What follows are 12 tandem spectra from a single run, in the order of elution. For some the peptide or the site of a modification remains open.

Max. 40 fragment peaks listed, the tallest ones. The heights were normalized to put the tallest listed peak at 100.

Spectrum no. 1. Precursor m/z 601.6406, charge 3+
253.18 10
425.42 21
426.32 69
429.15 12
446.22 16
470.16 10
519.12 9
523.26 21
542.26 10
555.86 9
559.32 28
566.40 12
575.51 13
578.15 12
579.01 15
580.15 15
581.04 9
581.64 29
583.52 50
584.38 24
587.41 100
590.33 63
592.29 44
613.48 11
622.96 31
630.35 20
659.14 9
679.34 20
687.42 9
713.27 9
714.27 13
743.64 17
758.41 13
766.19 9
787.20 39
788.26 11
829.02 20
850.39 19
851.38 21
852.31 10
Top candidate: C[+57.0215]KQLEEEQQALQK[+43.0058]K, 90%
Calculated mass: 1801.8992 Da; Cleavages seen: 8 of 13; Organism: Mus musculus; Residues whose order the peaks leave open: C1-L4, E6-Q8
Assigned peaks:
  446.22 y3
  559.32 y4
  630.35 y5
  758.41 y6
  425.42 y10(3+)
  659.14 b5
  523.26 b8(2+)
  587.41 b9(2+)
  622.96 b10(2+)
  679.34 b11(2+)
  743.64 b12(2+)
  829.02 b13(2+)

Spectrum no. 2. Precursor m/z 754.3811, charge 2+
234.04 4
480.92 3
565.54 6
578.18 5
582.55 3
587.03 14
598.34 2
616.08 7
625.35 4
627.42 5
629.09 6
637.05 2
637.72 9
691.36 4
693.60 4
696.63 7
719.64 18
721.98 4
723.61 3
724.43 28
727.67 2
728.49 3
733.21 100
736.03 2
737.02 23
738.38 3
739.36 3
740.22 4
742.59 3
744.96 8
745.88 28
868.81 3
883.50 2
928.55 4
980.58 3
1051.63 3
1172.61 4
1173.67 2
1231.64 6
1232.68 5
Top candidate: SFTPDHVVYAR[+0.9840]SK, 65%
Assigned peaks:
  234.04 y2
  625.35 y5
  724.43 y6
  480.92 y8(2+)
  1172.61 y10
  587.03 y10(2+)
  883.50 b8
  637.72 y11(2+) or b11(2+)
  744.96 parent-H2O(2+)
  1173.67 y10+i

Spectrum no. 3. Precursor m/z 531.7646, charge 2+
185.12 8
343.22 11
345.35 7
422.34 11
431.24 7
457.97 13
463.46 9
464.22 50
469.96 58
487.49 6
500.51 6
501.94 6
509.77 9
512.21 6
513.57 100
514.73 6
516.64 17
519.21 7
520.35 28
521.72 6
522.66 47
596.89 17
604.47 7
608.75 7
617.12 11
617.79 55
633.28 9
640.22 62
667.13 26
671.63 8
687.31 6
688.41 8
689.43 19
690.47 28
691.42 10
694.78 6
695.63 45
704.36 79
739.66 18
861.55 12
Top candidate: no peptide assigned

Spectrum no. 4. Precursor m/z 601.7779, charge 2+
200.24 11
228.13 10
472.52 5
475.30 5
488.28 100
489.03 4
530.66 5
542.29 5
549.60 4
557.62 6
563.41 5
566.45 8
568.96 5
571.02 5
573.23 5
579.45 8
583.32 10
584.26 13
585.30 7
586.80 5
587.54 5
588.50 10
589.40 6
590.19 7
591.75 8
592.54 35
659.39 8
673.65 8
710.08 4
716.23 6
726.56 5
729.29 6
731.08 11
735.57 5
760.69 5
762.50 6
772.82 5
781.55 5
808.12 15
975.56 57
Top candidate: unassigned

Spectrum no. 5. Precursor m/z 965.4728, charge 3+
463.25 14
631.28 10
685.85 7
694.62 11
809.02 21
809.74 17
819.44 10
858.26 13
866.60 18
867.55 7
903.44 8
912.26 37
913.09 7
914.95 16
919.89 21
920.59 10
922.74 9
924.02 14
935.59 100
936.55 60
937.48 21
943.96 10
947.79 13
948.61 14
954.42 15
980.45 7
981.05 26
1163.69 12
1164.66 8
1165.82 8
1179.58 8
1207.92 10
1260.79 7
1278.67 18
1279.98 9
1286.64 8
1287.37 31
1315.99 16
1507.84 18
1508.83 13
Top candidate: [+57.0215]-HKTDLNHENLKGGDDLDPNYVLSSR, 15%; alternatively H[+57.0215]KTDLNHENLKGGDDLDPNYVLSSR, 10%; alternatively HK[+57.0215]TDLNHENLKGGDDLDPNYVLSSR, 10%
Assigned peaks (best match):
  935.59 y8
  1163.69 y10
  1278.67 y11
  1507.84 y14
  1286.64 y23(2+)
  903.44 b7
  694.62 b11(2+)
  809.02 b14(2+)
  866.60 b15(2+)
  980.45 b17(2+)
  1260.79 y11-H2O
  858.26 y23(3+) or b15-NH3(2+)
  936.55 y8+i
  1164.66 y10+i
  1508.83 y14+i

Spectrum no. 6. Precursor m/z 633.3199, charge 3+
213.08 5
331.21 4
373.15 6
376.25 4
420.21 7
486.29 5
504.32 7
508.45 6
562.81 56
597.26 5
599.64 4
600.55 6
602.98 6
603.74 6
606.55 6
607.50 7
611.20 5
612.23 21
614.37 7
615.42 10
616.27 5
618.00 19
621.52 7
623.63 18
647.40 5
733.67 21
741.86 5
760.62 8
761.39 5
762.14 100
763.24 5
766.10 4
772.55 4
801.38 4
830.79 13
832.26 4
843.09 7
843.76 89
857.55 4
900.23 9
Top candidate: no peptide assigned

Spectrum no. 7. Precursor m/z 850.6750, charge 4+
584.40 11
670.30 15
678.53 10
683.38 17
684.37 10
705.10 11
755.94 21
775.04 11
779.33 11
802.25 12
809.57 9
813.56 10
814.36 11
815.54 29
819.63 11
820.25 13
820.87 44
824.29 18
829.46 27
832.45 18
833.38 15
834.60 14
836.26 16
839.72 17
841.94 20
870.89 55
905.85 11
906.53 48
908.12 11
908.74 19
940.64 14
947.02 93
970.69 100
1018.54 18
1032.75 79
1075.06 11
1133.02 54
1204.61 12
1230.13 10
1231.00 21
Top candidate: no peptide assigned

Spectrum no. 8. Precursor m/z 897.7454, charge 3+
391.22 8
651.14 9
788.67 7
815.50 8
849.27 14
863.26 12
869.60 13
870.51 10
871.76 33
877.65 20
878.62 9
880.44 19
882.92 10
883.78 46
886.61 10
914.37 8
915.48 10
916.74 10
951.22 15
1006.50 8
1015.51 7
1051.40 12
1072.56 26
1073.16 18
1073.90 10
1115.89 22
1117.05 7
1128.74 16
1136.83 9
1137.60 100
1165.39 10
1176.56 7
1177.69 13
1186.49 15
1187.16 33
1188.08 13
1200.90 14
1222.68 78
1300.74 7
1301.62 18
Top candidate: FTAVEDQYYC[+57.0215]VDC[+57.0215]YK[+43.0058]NFVAKK, 20%; alternatively FTAVEDQYYC[+57.0215]VDC[+57.0215]YKNFVAK[+43.0058]K, 15%
Assigned peaks (best match):
  877.65 y7
  869.60 y13(2+)
  951.22 y14(2+)
  1072.56 y16(2+)
  1136.83 y17(2+)
  1186.49 y18(2+)
  1177.69 y18-H2O(2+)
  391.22 a4
  878.62 y7+i

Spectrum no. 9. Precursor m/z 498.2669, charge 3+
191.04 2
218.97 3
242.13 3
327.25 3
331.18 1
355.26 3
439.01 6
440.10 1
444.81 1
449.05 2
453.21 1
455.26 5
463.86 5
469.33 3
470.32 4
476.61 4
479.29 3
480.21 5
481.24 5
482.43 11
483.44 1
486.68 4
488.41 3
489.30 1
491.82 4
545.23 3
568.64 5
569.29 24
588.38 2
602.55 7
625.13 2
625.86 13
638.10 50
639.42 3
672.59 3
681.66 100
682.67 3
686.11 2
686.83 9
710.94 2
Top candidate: MSAD[+57.0215]AMLKALLGSK, 35%; alternatively MSADAM[+57.0215]LKALLGSK, 25%; alternatively MSADAMLK[+57.0215]ALLGSK, 15%
Assigned peaks (best match):
  588.38 y6
  638.10 y12(2+)
  681.66 y13(2+)
  218.97 b2
  545.23 b10(2+)
  191.04 a2

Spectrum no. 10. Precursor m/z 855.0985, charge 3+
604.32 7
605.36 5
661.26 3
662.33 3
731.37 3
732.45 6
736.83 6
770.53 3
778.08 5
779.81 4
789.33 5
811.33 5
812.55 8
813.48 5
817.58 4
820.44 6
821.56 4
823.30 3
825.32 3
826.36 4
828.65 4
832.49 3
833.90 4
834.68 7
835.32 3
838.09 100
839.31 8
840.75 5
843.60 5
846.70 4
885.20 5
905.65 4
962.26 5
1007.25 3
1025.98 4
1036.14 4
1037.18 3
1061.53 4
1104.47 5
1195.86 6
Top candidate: no reliable match

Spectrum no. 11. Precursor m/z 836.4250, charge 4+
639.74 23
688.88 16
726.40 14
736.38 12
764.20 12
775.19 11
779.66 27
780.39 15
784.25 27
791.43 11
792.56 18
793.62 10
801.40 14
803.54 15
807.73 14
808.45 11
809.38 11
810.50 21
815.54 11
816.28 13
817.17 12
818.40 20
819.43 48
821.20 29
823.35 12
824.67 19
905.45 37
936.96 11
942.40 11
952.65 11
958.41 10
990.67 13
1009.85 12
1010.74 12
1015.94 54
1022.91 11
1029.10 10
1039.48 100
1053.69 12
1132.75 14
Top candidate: [+57.0215]-DLAGC[+57.0215]IHGLSNVKLNEHFLNTTDFLDTIK, 10%; alternatively DLAGC[+57.0215]IH[+57.0215]GLSNVKLNEHFLNTTDFLDTIK, 5%; alternatively DLAGC[+57.0215]IHGLSNVK[+57.0215]LNEHFLNTTDFLDTIK, 5%; alternatively DLAGC[+57.0215]IHGLSNVKLNEH[+57.0215]FLNTTDFLDTIK, 5%
Assigned peaks (best match):
  736.38 y6
  952.65 y8
  1053.69 y9
  824.67 b7

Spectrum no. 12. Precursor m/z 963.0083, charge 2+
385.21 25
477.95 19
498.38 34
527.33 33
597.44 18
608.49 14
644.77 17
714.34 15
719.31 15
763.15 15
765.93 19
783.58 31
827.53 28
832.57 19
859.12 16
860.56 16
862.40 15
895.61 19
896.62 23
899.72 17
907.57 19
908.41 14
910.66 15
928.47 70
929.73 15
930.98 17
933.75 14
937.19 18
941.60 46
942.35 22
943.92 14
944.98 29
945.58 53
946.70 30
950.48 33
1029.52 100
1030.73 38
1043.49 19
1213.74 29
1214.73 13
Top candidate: [+43.0058]-IVEIVDAITTTAQSHQR, 90%
Calculated mass: 1924.0014 Da; Cleavages seen: 9 of 16; Organism: Mus musculus; Residues whose order the peaks leave open: I1-E3, T11-Q13, S14-R17
Assigned peaks:
  527.33 y4
  827.53 y7
  928.47 y8
  1029.52 y9
  1213.74 y11
  714.34 y13(2+)
  385.21 b3
  498.38 b4
  597.44 b5
  783.58 b7
  896.62 b8
  1214.73 y11+i

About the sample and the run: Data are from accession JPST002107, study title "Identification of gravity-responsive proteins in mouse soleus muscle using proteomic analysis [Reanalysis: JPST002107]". Species: Mus musculus. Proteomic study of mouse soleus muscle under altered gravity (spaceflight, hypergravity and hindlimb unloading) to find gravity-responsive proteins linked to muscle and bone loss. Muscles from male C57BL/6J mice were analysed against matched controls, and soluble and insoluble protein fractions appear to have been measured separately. The proteins had been digested by trypsin. Acquired on LTQ Orbitrap Elite. Fragment m/z values are accurate only to about 0.5.